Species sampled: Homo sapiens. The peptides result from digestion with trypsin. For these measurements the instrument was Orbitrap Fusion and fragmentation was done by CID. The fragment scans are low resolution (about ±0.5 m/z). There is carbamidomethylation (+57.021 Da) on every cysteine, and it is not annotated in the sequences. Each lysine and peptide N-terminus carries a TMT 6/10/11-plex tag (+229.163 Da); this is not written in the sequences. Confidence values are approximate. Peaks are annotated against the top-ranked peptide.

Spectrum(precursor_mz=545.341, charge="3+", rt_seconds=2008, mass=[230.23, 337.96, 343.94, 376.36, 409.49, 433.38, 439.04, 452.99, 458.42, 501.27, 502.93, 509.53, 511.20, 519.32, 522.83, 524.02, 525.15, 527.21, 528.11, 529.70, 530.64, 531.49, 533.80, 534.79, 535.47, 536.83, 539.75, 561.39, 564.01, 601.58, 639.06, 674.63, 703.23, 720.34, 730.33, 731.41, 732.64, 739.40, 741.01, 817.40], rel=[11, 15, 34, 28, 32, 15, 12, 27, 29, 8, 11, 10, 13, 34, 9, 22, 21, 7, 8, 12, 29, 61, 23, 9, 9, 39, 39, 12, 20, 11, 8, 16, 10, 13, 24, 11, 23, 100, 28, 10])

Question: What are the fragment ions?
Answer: 376.36 is y1, 409.49 is y6++ or b3++, 433.38 is y2, 452.99 is b4++, 501.27 is b5++, 539.75 is p-H2O+++, 601.58 is b7++, 730.33 is y5, 731.41 is y5 isotope, 817.40 is y6 or b3

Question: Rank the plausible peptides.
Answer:
  KTESPSLGK (high, 98%)

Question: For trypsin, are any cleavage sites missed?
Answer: 1; cleavage was missed after K1.

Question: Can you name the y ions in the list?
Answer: y1, y2 and y5.

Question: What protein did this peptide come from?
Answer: G protein-regulated inducer of neurite outgrowth 1 (GPRIN1, Q7Z2K8), residues 701 to 709.